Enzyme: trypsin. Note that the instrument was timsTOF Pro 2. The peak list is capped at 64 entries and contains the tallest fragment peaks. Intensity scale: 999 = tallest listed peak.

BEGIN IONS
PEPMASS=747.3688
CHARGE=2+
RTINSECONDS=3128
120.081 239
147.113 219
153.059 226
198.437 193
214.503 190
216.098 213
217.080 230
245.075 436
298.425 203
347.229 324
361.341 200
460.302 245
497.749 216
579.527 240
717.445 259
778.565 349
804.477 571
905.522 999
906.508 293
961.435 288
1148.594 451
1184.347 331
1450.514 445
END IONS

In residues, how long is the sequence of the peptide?
14 amino acid residues.

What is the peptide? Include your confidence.
#1 DETNETSGSLLSIK (very high)

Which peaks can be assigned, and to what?
mz,ion
905.522,y9
804.477,y8
1148.594,y11
245.075,b2
347.229,y3
717.445,y7
460.302,y4
217.080,a2
147.113,y1
216.098,int(TN)

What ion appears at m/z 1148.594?
The annotation at m/z 1148.594 is y11, which stands for the last 11 residues (NETSGSLLSIK), charge 1+.